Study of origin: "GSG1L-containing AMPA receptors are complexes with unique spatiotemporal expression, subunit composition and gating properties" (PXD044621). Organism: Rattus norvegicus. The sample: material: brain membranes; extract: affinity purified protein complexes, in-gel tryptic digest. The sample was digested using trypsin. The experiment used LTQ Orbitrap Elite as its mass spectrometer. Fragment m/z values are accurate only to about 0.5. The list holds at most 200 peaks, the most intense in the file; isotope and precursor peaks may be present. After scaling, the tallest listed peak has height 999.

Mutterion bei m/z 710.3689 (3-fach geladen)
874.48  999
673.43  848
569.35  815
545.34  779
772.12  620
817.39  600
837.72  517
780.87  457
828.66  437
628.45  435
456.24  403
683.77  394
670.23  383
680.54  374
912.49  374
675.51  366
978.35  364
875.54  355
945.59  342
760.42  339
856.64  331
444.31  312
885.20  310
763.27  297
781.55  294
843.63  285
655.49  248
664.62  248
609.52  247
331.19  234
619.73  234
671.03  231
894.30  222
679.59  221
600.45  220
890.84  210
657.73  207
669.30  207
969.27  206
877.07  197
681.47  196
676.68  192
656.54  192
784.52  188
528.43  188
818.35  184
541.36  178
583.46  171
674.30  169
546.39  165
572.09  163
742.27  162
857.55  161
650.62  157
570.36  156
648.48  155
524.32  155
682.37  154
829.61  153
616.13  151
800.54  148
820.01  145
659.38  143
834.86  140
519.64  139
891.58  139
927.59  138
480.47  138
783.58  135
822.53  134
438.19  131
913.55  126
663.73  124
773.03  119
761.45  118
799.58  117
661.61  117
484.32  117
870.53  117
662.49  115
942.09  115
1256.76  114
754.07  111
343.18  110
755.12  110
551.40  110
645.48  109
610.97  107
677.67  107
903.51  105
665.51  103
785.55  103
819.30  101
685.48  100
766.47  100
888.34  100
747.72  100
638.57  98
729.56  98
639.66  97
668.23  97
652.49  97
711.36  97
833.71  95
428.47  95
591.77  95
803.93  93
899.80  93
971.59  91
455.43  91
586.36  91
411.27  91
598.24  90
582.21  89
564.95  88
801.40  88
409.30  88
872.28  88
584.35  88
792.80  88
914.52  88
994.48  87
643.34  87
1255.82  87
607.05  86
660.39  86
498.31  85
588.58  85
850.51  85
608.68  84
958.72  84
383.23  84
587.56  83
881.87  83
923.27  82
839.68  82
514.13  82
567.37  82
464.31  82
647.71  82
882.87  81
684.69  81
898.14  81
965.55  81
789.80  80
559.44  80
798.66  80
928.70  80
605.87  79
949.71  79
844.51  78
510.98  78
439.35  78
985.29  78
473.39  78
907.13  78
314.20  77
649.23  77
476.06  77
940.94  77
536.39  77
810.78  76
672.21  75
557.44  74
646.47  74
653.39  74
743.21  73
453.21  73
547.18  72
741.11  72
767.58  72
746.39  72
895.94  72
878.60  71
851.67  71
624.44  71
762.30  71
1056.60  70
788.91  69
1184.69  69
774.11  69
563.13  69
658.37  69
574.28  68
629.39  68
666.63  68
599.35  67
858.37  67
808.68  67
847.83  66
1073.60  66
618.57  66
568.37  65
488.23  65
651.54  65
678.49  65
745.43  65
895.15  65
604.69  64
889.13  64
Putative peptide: AAAELLQSQGSQAGGSQTLK(+27.99)R [probable, 90%]
Mods: formylation on K20; Elemental formula: C87H149N29O33; Calculated mass: 2128.0873 Da; Precursor error: -1.1 ppm; Explained intensity: 33%; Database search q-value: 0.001; Protein: Septin (Septin6, A0A8I6AA08); Position in protein: 401-421; Precursor neutral mass: 2128.085 Da; Order taken from the database: Q7-Q9, G10-S11
Annotated peaks: y2 (331.19); y3 (444.31); y4 (545.34); y5 (673.43); y6 (760.42); y7 (817.39); y8 (874.48); y9 (945.59); y10 (1073.60); y12(2+) (609.52); y15(2+) (780.87); y16(2+) (837.72); y18(2+) (958.72); b4 (343.18); b5 (456.24); b6 (569.35); b9 (912.49); b12 (1184.69); b13(2+) (628.45); b15(2+) (685.48); b18(2+) (843.63); b20(2+) (978.35); y2-NH3 (314.20); y4 isotope (546.39); b6 isotope (570.36); y5 isotope (674.30); y6 isotope (761.45); y7 isotope (818.35); y8 isotope (875.54); b9 isotope (913.55)